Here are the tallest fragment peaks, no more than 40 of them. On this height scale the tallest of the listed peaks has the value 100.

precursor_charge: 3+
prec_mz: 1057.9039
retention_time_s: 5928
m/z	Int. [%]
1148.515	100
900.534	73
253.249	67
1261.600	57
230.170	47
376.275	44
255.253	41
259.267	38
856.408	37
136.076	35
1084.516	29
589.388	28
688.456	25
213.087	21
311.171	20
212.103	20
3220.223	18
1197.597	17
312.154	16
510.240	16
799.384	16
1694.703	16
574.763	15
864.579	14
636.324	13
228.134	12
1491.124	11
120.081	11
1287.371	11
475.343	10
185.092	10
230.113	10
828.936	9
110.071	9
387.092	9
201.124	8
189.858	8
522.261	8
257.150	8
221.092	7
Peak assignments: imm(Y) = 136.076 | internal PD-CO = 185.092 | internal QT-H2O = 212.103 | internal PD = 213.087 | internal YG = 221.092 | internal VQ = 228.134 | internal QT = 230.113 | cleaved tag = 230.170 | internal PDV = 312.154 | y1+ = 376.275 | y2+ = 475.343 | y3+ = 589.388 | b4+ = 636.324 | y4+ = 688.456 | b5+ = 799.384 | b6+ = 856.408 | y6+ = 900.534 | b8-CH4SO+ = 1084.516 | b8+ = 1148.515 | b9-CH4SO+ = 1197.597 | b9+ = 1261.600
Best match: [TMT6plex]-AM[Oxidation]STYGYEIVQTLIVDIEPDVNVK[TMT6plex] - 90%
PTMs: a TMT 6/10/11-plex tag on the N-terminus, oxidation on M2 and a TMT 6/10/11-plex tag on K24; Chemical formula: C137[13C]8H233N29[15N]2O45S; Precursor mass error: +2.3 ppm; Share of listed intensity explained: 65%; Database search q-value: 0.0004; Stretches of unproven order: A1-T4, Y7-E8, V10-E18, P19-D20

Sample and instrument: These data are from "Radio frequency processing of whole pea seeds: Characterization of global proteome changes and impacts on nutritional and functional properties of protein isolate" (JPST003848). Sample from Lathyrus oleraceus subsp. oleraceus. Conditions of this sample: material: seed protein isolate. Digestion protease: trypsin. Note that the instrument was Q Exactive.